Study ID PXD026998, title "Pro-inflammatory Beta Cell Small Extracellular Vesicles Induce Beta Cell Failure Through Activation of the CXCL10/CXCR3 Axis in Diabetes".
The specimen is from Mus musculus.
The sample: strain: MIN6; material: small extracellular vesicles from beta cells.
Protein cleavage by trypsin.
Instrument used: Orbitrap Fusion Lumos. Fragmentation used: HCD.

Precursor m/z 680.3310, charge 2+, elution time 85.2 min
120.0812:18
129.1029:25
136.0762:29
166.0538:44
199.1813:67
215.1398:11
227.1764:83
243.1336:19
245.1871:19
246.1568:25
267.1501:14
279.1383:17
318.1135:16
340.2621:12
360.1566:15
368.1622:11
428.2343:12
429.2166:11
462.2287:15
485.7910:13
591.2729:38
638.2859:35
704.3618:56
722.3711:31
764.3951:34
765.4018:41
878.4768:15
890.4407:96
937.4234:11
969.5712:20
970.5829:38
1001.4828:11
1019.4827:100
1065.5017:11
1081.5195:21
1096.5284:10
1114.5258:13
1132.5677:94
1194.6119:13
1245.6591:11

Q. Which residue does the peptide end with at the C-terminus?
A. Methionine, i.e. M.

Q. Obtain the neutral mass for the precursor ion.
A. 1358.647 Da. Working: subtract the proton mass 1.00728 from the m/z, then multiply by 2.

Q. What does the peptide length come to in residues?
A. Its length is 11 residues.

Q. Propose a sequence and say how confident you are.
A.
  FFKPAMPFDLM[Oxidation] (0.99)

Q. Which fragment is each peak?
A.
  166.0538 y1
  279.1383 y2
  638.2859 y5
  937.4234 y8
  722.3711 b6
  1081.5195 b9
  1194.6119 b10
  215.1398 y2-CH4SO
  704.3618 b6-H2O
  267.1501 a2
  360.1566 int(PFD)
  428.2343 int(KPAM)
  120.0812 immonium F

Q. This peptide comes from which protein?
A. Complement C3 (C3, P01027), residues 364 to 374 (shared; other genes: 1).

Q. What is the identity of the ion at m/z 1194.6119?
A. The ion b10 accounts for m/z 1194.6119: the first 10 residues (FFKPAMPFDL), charge 1+.

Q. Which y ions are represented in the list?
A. y1, y2, y5 and y8.

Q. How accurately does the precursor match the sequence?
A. A theoretical m/z of 680.3274 puts the error at +5.3 ppm.